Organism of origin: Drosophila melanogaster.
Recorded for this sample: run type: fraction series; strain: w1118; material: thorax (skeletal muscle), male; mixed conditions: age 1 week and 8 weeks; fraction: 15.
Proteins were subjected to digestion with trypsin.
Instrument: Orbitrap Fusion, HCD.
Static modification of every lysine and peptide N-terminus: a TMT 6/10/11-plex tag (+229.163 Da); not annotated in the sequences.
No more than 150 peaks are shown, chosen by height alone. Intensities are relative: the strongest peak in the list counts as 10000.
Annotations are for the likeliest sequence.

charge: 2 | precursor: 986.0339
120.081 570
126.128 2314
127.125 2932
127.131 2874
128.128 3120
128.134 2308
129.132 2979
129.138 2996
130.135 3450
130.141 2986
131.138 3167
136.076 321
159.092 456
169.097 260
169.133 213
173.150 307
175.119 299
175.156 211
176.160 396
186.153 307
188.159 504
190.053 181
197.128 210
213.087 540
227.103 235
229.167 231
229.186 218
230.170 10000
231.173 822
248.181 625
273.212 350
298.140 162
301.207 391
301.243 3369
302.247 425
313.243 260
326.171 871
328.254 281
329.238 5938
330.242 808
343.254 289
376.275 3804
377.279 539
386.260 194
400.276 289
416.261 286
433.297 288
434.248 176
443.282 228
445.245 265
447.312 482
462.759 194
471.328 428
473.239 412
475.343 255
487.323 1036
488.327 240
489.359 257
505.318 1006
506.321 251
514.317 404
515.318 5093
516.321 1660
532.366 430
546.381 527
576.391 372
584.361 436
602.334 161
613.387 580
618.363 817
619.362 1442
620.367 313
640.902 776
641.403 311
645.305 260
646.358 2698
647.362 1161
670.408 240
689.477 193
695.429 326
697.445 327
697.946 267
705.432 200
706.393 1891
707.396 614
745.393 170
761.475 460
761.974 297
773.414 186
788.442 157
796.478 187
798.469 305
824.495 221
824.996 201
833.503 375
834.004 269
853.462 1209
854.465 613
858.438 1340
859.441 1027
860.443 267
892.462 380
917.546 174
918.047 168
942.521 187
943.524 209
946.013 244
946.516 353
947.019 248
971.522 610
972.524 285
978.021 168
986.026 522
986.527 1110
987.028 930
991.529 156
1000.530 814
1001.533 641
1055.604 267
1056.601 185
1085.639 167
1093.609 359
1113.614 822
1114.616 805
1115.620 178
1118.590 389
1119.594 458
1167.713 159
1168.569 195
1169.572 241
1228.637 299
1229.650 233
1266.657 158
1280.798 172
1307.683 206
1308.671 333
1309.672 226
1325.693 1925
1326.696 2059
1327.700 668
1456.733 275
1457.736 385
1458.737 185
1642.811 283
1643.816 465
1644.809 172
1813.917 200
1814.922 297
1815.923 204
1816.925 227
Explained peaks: 230.170 -> whole tag | 329.238 -> b1 | 515.318 -> b2 | 376.275 -> y1 | 130.135 -> tag reporter | 301.243 -> a1 | 131.138 -> tag reporter | 128.128 -> tag reporter | 129.138 -> tag reporter | 130.141 -> tag reporter | 129.132 -> tag reporter | 127.125 -> tag reporter | 127.131 -> tag reporter | 646.358 -> b3 | 126.128 -> tag reporter | 128.134 -> tag reporter | 1326.696 -> y9 M+1 | 1325.693 -> y9 | 706.393 -> y4 | 516.321 -> b2 M+1 | 619.362 -> y3 | 858.438 -> b5 | 853.462 -> y5 | 647.362 -> b3 M+1 | 986.527 -> precursor(2+) M+1 | 487.323 -> a2 | 859.441 -> b5 M+1 | 505.318 -> y2 | 987.028 -> precursor(2+) M+2 | 326.171 -> internal PDL | 231.173 -> whole tag M+1 | 1113.614 -> y7 | 618.363 -> a3 | 1000.530 -> y6 | 330.242 -> b1 M+1 | 1114.616 -> y7 M+1 | 1327.700 -> y9 M+2 | 1001.533 -> y6 M+1 | 707.396 -> y4 M+1 | 854.465 -> y5 M+1 | 971.522 -> b6 | 120.081 -> imm F | 213.087 -> internal PD | 377.279 -> y1 M+1 | 986.026 -> precursor(2+) | 1643.816 -> y11 M+1 | 1119.594 -> b7 M+1 | 159.092 -> imm W | 302.247 -> a1 M+1 | 473.239 -> internal PDLF | 1118.590 -> b7 | 1457.736 -> y10 M+1 | 1308.671 -> y9-17 | 620.367 -> y3 M+1 | 1228.637 -> y8 | 972.524 -> b6 M+1 | 1642.811 -> y11 | 1456.733 -> y10 | 860.443 -> b5 M+2 | 506.321 -> y2 M+1 | 488.327 -> a2 M+1 | 1229.650 -> y8 M+1 | 1309.672 -> y9-17 M+1 | 943.524 -> a6 | 1307.683 -> y9-18 | 1458.737 -> y10 M+2 | 1115.620 -> y7 M+2 | 1644.809 -> y11 M+2 | 602.334 -> y3-17
Peptide: VWMPDLFFSNEK
Confidence in the match: fairly confident, 90%
PTMs: only the fixed ones | Error: +7.9 ppm | Cleavages seen: 11 of 11 | Observed mass: 1970.053 Da | Order not fixed by the main ion series: none